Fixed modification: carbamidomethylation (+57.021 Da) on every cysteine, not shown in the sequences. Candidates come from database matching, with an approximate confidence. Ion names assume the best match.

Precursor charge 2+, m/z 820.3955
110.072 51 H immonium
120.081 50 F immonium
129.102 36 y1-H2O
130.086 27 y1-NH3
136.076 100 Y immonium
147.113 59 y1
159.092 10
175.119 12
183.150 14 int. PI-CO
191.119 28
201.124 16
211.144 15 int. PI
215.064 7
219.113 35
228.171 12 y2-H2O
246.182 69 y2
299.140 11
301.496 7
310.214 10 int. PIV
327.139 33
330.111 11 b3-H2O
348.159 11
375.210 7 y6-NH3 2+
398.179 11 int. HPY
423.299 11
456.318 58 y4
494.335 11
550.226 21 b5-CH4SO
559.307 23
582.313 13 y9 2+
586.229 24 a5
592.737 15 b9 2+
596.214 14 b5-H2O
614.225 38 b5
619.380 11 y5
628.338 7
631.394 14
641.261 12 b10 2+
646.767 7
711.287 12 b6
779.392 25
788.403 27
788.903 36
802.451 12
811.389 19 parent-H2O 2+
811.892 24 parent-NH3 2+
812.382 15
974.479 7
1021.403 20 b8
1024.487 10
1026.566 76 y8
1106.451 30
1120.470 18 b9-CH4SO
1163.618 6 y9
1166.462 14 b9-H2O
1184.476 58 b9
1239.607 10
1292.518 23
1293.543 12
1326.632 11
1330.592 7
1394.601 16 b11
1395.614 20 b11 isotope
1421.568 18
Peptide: EAM(+15.99)EHPYFYPIVK
Probability: 0.99
Mods: oxidation on M3; Molecular formula: C78H110N16O21S; Calculated mass: 1638.7752 Da; Intensity explained: 67%; Bond coverage: 8 of 12; Neutral mass: 1638.776 Da; Order taken from the database: E1-E4, Y7-F8

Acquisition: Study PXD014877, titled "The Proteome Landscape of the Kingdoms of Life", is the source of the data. Experimental condition: organism: Gallus gallus; fraction: high-pH fraction 7. Protease: trypsin. Fragment spectra were generated by HCD and measured on Q Exactive.